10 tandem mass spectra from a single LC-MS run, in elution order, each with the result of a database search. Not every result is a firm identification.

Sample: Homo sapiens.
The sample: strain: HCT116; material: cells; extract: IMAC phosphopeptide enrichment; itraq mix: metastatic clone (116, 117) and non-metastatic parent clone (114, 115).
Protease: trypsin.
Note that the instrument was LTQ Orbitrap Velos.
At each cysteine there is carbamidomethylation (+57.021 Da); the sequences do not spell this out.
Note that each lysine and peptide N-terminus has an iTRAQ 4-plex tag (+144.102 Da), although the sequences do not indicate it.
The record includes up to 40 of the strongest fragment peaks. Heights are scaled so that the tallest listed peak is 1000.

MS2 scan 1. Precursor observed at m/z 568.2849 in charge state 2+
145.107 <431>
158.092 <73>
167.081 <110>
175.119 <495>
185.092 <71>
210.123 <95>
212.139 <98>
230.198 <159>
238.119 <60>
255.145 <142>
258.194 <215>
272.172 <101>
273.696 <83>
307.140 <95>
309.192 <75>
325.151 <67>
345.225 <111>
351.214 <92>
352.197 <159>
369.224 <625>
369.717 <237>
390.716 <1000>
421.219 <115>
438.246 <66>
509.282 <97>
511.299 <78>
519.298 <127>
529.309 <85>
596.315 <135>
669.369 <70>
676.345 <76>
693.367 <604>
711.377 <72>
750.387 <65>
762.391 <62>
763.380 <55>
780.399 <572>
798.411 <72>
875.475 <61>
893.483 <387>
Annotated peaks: y1+ +R (175.119), y2+ +P (272.172), y3+ +P (369.224), b1+ +L (258.194), b2+ +S (345.225), b4+ +PS (529.309), y1-NH3+ (158.092), y2-NH3+ (255.145), y3-H2O+ (351.214), y3-NH3+ (352.197), y4-H3PO4+ (438.246), y5-H3PO4+ (509.282), y6-H3PO4+ (596.315), y7-H3PO4+ (693.367), y8-H3PO4+ (780.399), b4-H2O+ (511.299), b6-H3PO4+ (669.369), a1+ (230.198), precursor-H3PO4++ (519.298), SP-H2O internal (167.081), SP internal (185.092), whole tag (145.107)
Peptide matches:
1. LSPSAS[+79.9663]PPR	0.95
Elemental formula: C43[13C]3H79N13[15N]O17P
Precursor error: -0.3 ppm
Protein match: Serine/arginine repetitive matrix protein 1 (SRRM1, Q8IYB3)
Position in protein: 388-396
Precursor neutral mass: 1134.555 Da
Stretches of unproven order: P3-S4, A5-S6

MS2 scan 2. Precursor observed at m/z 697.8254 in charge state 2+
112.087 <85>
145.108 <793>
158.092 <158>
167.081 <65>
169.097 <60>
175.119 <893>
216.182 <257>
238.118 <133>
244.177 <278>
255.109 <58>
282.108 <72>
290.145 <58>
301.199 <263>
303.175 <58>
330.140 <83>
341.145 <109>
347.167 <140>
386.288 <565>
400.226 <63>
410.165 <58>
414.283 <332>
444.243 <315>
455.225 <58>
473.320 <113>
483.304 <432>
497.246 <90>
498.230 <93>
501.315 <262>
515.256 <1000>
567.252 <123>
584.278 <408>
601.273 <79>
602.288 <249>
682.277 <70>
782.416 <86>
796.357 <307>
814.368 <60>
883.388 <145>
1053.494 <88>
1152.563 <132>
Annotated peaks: y1+ +R (175.119), y2+ +D (290.145), y3+ +G (347.167), y5+ +PA (515.256), b1+ +V (244.177), b2+ +G (301.199), b3+ +L (414.283), b4+ +S (501.315), y1-NH3+ (158.092), y3-NH3+ (330.140), y5-H2O+ (497.246), y5-NH3+ (498.230), y6-H3PO4+ (584.278), y8-H3PO4+ (796.357), y9-H3PO4+ (883.388), y11-H3PO4+ (1053.494), b4-H2O+ (483.304), b7-H3PO4+ (782.416), a1+ (216.182), a3+ (386.288), a4+ (473.320), PA internal (169.097), PAGD internal (341.145), Imm-R-NH3 (112.087), whole tag (145.108)
Peptide matches:
1. VGLSPDS[+79.9663]PAGDR	0.85
2. VGLS[+79.9663]PDSPAGDR	0.10
Elemental formula: C52[13C]3H92N16[15N]O23P
Precursor error: +0.1 ppm
Protein match: Caskin-2 (CASKIN2, Q8WXE0)
Position in protein: 390-401
Precursor neutral mass: 1393.636 Da
Stretches of unproven order: P5-S7, P8-A9

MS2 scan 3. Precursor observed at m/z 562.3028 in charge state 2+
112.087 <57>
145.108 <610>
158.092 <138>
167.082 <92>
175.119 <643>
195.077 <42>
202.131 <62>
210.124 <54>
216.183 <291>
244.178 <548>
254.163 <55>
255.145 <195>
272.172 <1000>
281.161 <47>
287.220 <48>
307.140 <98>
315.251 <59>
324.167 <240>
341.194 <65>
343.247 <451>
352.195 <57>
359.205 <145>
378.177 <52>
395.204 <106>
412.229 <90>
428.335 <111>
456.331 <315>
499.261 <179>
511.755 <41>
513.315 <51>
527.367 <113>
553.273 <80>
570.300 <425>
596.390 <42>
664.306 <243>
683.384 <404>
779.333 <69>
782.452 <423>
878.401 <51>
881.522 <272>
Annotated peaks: y1+ +R (175.119), y2+ +P (272.172), b1+ +V (244.178), b2+ +V (343.247), b3+ +L (456.331), b4+ +A (527.367), y1-NH3+ (158.092), y2-H2O+ (254.163), y2-NH3+ (255.145), y3-H3PO4+ (341.194), y4-H3PO4+ (412.229), y5-H3PO4+ (499.261), y6-H3PO4+ (570.300), y7-H3PO4+ (683.384), y8-H3PO4+ (782.452), b5-H2O+ (596.390), a1+ (216.183), a2+ (315.251), a3+ (428.335), precursor-H3PO4++ (513.315), Imm-R-NH3 (112.087), whole tag (145.108)
Peptide matches:
1. VVLASAS[+79.9663]PR	0.90
2. VVLAS[+79.9663]ASPR	0.10
Elemental formula: C43[13C]3H83N13[15N]O16P
Precursor error: -0.9 ppm
Protein match: Probable bifunctional dTTP/UTP pyrophosphatase/methyltransferase protein (ASMTL, O95671)
Position in protein: 15-23
Precursor neutral mass: 1122.591 Da
Stretches of unproven order: S5-S7

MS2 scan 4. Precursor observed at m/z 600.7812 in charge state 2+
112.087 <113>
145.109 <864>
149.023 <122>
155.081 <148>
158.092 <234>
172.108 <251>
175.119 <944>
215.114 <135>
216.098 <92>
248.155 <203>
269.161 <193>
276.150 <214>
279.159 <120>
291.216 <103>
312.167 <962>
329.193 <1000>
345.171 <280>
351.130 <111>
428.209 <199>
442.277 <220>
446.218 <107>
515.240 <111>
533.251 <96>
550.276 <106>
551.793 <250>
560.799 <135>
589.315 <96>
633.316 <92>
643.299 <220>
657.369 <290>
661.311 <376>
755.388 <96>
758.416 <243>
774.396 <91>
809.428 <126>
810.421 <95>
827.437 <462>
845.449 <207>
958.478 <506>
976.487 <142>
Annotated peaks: y1+ +R (175.119), y3+ +PG (329.193), y4+ +I (442.277), y6+ +SQ (657.369), y7+ +T (758.416), b1+ +M (276.150), y1-NH3+ (158.092), y2-NH3+ (215.114), y3-NH3+ (312.167), y8-H3PO4+ (827.437), b2-H3PO4+ (345.171), b3-H3PO4+ (446.218), b4-H3PO4+ (533.251), b5-H3PO4+ (661.311), b6-H3PO4+ (774.396), a1+ (248.155), precursor-H3PO4++ (551.793), PG internal (155.081), SQ internal (216.098), Imm-R-NH3 (112.087), whole tag (145.109)
Peptide matches:
1. MS[+79.9663]TSQIPGR	0.95
Elemental formula: C43[13C]3H82N14[15N]O18PS
Precursor error: -1.1 ppm
Protein match: Casein kinase I isoform delta (CSNK1D, P48730)
Position in protein: 395-403
Precursor neutral mass: 1199.548 Da
Stretches of unproven order: S4-Q5, P7-G8

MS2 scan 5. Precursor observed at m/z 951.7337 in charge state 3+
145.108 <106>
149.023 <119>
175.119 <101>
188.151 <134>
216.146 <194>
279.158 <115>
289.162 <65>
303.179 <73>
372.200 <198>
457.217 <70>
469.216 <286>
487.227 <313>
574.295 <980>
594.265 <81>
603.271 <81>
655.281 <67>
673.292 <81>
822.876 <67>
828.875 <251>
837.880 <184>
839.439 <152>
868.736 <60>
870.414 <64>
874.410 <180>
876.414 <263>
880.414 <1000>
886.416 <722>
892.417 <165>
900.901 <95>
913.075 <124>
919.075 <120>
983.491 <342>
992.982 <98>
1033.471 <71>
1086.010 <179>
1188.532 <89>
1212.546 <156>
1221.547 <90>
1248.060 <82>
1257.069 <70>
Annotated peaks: y1+ +R (175.119), y2+ +N (289.162), y5+ +PST (574.295), b1+ +A (216.146), b2+ +S (303.179), y8-H3PO4+ (839.439), y10-H3PO4+ (983.491), y20-H3PO4++ (992.982), y22-H3PO4++ (1086.010), b3-H3PO4+ (372.200), b4-H3PO4+ (487.227), b6-H3PO4+ (673.292), b11-H3PO4++ (603.271), b16-H3PO4++ (837.880), a1+ (188.151), precursor-H3PO4+++ (919.075), whole tag (145.108)
Peptide matches:
1. ASS[+79.9663]DGEGTMSRPASVDGSPVS[+79.9663]PSTNR	0.85
Elemental formula: C104[13C]3H179N34[15N]O50P2S
Precursor error: -0.5 ppm
Protein match: Insulin receptor substrate 1 (IRS1, P35568)
Position in protein: 328-353
Precursor neutral mass: 2852.179 Da
Stretches of unproven order: S3-S21, P22-T24

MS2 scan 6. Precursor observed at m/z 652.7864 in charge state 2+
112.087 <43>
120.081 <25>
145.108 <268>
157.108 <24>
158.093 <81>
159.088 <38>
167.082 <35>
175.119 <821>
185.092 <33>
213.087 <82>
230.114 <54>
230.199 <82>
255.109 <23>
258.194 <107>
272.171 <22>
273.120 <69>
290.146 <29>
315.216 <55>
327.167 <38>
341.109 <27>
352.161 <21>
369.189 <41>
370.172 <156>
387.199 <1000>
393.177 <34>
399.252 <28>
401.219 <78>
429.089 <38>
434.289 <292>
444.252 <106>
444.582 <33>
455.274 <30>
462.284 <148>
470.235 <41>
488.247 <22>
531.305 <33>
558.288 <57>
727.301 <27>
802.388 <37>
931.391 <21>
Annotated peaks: y1+ +R (175.119), y2+ +D (290.146), y3+ +P (387.199), b1+ +L (258.194), b2+ +G (315.216), b3+ +F (462.284), y1-H2O+ (157.108), y1-NH3+ (158.093), y2-NH3+ (273.120), y3-H2O+ (369.189), y3-NH3+ (370.172), b4-H3PO4+ (531.305), a1+ (230.199), a3+ (434.289), DP-CO internal (185.092), DP internal (213.087), Imm-R-NH3 (112.087), Imm-F (120.081), whole tag (145.108)
Peptide matches:
1. LGFS[+79.9663]SSDPDR	0.55
2. LGFSS[+79.9663]SDPDR	0.25
3. LGFSSS[+79.9663]DPDR	0.20
Protein match: DDB1- and CUL4-associated factor 1 (DCAF1, Q9Y4B6)
Position in protein: 285-294
Precursor neutral mass: 1303.558 Da

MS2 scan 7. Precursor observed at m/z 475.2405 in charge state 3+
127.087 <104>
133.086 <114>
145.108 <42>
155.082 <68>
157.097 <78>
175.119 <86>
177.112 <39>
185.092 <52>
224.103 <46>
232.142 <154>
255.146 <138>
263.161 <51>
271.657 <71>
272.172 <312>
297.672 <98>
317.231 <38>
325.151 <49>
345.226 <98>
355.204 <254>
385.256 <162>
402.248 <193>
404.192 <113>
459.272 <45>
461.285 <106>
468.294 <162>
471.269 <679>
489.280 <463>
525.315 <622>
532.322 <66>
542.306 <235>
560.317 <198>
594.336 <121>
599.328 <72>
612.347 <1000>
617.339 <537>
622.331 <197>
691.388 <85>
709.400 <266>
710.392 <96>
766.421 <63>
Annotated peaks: y1+ +R (175.119), y2+ +P (272.172), y3+ +L (385.256), y7++ (404.192), b1+ +S (232.142), b2+ +L (345.226), b3+ +G (402.248), b4+ +S (489.280), b5+ +A (560.317), b6+ +G (617.339), y2-NH3+ (255.146), y4-H3PO4+ (468.294), y5-H3PO4+ (525.315), y5-H3PO4++ (263.161), y6-H3PO4+ (612.347), y7-H3PO4+ (709.400), y7-H3PO4++ (355.204), y8-H3PO4+ (766.421), b4-H2O+ (471.269), b5-H2O+ (542.306), b6-H2O+ (599.328), a2+ (317.231), a4+ (461.285), a5+ (532.322), GP-CO internal (127.087), GP internal (155.082), PS-CO internal (157.097), PS internal (185.092), whole tag (145.108), y7-H3PO4+ 13C (710.392)
Peptide matches:
1. SLGSAGPSGT[+79.9663]LPR	0.99
Elemental formula: C54[13C]3H99N17[15N]O22P
Precursor error: +0.5 ppm
Protein match: RelA-associated inhibitor (PPP1R13L, Q8WUF5)
Position in protein: 332-344
Precursor neutral mass: 1422.700 Da
Stretches of unproven order: P7-T10

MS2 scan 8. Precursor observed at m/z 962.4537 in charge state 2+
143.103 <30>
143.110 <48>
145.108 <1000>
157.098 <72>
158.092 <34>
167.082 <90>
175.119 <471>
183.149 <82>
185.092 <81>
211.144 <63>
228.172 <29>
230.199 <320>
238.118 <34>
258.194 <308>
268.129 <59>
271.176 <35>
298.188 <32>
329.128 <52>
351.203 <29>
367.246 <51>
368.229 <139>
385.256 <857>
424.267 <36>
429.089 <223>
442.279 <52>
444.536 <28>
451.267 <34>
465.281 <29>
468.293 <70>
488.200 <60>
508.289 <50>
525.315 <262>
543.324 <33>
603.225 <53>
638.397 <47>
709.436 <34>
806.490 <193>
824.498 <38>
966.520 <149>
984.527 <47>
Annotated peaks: y1+ +R (175.119), y3+ +PL (385.256), b1+ +L (258.194), b3+ +PS (442.279), b4+ +T (543.324), y1-NH3+ (158.092), y2-NH3+ (271.176), y3-H2O+ (367.246), y3-NH3+ (368.229), y4-H3PO4+ (468.293), y6-H3PO4+ (638.397), y7-H3PO4+ (709.436), y8-H3PO4+ (806.490), y9-H3PO4+ (966.520), b3-H2O+ (424.267), b4-H2O+ (525.315), a1+ (230.199), PS-CO internal (157.098), PS-H2O internal (167.082), PL-CO internal (183.149), PS internal (185.092), PL internal (211.144), CPA internal (329.128), PSTSD internal (488.200), PSTSDD internal (603.225), whole tag (145.108)
Peptide matches:
1. LPSTSDDCPAIGT[+79.9663]PLR	0.99
Elemental formula: C75[13C]3H131N21[15N]O30PS
Precursor error: -0.1 ppm
Protein match: Mediator of RNA polymerase II transcription subunit 1 (MED1, Q15648)
Position in protein: 793-808
Precursor neutral mass: 1922.893 Da
Stretches of unproven order: P2-S3, S5-T13, P14-L15

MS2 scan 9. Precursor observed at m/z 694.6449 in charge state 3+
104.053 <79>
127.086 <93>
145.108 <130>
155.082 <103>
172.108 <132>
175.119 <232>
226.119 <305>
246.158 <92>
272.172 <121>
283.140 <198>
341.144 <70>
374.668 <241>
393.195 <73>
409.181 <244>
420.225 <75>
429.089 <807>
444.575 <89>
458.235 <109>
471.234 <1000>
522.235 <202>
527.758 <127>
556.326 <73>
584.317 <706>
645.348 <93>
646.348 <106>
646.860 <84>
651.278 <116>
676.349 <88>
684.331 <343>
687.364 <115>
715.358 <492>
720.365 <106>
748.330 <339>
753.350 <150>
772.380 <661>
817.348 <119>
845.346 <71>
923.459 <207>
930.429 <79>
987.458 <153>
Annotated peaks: y1+ +R (175.119), y2+ +A (246.158), y3+ +M[+15.9949] (393.195), y4+ +E (522.235), y5+ +E (651.278), y6+ +P (748.330), y6++ (374.668), b4+ (471.234), b5+ +L (584.317), b6+ +M (715.358), b7+ +G (772.380), y4-CH4SO+ (458.235), y6-CH4SO+ (684.331), y7-H3PO4+ (817.348), y7-H3PO4++ (409.181), y8-H3PO4+ (930.429), y9-H3PO4+ (987.458), a5+ (556.326), a6+ (687.364), PG-CO internal (127.086), PG internal (155.082), PQ internal (226.119), GPQ internal (283.140), Imm-M (104.053), whole tag (145.108)
Peptide matches:
1. GPGDLMGPQGLS[+79.9663]PEEM[+15.9949]AR	0.99
Elemental formula: C80[13C]3H137N23[15N]O32PS2
Precursor error: +2.3 ppm
Protein match: B-cell CLL/lymphoma 9-like protein (BCL9L, Q86UU0)
Position in protein: 802-819
Precursor neutral mass: 2080.913 Da
Stretches of unproven order: G1-D4, P8-S12

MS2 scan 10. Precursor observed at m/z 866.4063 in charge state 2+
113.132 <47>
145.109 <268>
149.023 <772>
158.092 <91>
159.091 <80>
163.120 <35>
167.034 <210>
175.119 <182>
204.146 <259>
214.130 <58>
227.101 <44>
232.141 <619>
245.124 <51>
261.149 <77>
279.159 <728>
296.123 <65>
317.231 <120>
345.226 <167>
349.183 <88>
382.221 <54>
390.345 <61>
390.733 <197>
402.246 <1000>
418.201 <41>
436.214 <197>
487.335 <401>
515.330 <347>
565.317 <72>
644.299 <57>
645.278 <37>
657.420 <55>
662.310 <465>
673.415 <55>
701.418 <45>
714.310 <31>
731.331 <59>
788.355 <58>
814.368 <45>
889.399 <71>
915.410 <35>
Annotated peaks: y1+ +R (175.119), y3+ +SS (349.183), y4+ +S (436.214), y6+ +PE (662.310), b1+ +S (232.141), b2+ +L (345.226), b3+ +G (402.246), b4+ +L (515.330), y1-NH3+ (158.092), y2-NH3+ (245.124), y4-H2O+ (418.201), y6-H2O+ (644.299), y6-NH3+ (645.278), y7-H3PO4+ (731.331), a1+ (204.146), a2+ (317.231), a4+ (487.335), PE internal (227.101), Imm-W (159.091), whole tag (145.109)
Peptide matches:
1. SLGLWTTS[+79.9663]PESSSR	0.90
2. SLGLWT[+79.9663]TSPESSSR	0.05
Elemental formula: C68[13C]3H115N19[15N]O28P
Precursor error: -1.0 ppm
Protein match: Rho GTPase-activating protein 42 (ARHGAP42, A6NI28)
Position in protein: 676-689
Precursor neutral mass: 1730.798 Da
Stretches of unproven order: W5-S8, P9-E10